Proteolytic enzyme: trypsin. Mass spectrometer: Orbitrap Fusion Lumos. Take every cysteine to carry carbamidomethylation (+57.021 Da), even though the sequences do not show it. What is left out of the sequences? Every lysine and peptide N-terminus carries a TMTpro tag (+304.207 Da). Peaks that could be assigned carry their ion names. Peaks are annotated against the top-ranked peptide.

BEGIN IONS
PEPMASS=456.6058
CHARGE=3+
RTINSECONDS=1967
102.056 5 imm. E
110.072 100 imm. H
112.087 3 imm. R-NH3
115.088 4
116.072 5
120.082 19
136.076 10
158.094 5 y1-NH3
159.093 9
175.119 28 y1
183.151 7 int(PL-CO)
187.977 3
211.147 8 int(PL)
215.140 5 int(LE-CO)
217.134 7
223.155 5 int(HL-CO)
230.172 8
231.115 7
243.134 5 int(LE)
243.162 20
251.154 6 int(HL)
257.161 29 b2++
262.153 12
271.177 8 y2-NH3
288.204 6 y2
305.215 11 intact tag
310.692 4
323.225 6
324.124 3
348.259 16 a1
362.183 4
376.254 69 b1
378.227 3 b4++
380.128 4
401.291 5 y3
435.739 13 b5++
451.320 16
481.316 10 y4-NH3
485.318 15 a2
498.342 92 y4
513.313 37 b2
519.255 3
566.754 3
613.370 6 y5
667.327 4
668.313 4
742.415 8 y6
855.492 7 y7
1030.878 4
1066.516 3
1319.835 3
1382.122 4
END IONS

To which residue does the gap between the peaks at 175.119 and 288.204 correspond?
Spacing 113.085 -> leucine or isoleucine (L/I), residue mass 113.084.

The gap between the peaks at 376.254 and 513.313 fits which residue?
Taking the difference yields 137.059, in agreement with histidine (H), residue mass 137.059.

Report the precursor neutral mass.
From (m/z − 1.00728) × 3 we get 1366.796 Da.

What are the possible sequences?
AHLEDPLLR - 99%

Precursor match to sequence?
The calculated m/z equals 456.6037; accordingly, the error equals +4.5 ppm.